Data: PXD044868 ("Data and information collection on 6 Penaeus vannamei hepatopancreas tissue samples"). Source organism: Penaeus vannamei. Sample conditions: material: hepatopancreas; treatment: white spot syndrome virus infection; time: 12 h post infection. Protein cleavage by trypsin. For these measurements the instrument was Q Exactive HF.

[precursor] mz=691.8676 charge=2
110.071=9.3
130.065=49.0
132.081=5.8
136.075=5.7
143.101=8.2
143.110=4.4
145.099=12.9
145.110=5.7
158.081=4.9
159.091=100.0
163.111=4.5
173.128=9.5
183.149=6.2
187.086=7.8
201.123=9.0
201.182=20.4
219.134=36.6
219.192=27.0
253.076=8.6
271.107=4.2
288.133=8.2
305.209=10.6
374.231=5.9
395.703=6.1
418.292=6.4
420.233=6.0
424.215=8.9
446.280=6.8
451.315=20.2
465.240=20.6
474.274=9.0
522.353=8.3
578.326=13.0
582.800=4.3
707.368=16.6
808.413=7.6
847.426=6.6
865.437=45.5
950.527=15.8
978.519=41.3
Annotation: y2 +TV 219.134 | b1 +(+304.21)-C(+57.02) 465.240 | b2 +I 578.326 | b3 +E 707.368 | b4 +T 808.413 | b5 +G 865.437 | b6 +L 978.519 | y2-18 201.123 | b5-18 847.426 | a6 950.527 | WT internal 288.133 | Imm-W 159.091
Proposed sequence: (+304.21)-C(+57.02)IETGLWTV (confidence 0.99)
Modifications: an iTRAQ 8-plex tag on the N-terminus and carbamidomethylation on C1
Theoretical neutral mass: 1381.7218 Da
Backbone bonds with an ion: 7 of 8
Measured neutral mass: 1381.721 Da
Order not shown by the fragments: T8-V9